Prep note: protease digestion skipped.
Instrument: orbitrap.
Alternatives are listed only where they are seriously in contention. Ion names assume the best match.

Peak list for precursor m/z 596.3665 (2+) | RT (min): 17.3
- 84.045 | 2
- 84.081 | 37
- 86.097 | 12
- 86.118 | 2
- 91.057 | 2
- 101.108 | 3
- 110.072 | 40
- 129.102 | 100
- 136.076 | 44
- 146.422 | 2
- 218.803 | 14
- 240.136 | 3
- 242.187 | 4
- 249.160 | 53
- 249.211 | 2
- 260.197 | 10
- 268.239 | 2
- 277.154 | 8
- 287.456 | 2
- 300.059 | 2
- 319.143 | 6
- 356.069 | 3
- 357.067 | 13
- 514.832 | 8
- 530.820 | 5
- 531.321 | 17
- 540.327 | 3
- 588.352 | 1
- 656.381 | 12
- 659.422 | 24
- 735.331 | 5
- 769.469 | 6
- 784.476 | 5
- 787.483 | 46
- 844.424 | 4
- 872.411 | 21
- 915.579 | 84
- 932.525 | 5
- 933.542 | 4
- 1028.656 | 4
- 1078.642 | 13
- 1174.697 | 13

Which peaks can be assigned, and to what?
260.197 y2 +KL | 531.321 y4 +RD | 659.422 y5 +K | 787.483 y6 +Q | 915.579 y7 +K | 1028.656 y8 +L | 514.832 y8++ | 277.154 b2 +YL | 932.525 b7 | 530.820 b8++ +K | 242.187 y2-H2O | 769.469 y6-H2O | 249.160 a2 | 84.045 Q-NH3 immonium | 84.081 K-NH3 immonium | 86.097 L/I immonium | 101.108 K immonium | 136.076 Y immonium

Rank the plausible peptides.
YLKQKRDKL
Posterior probability: 0.99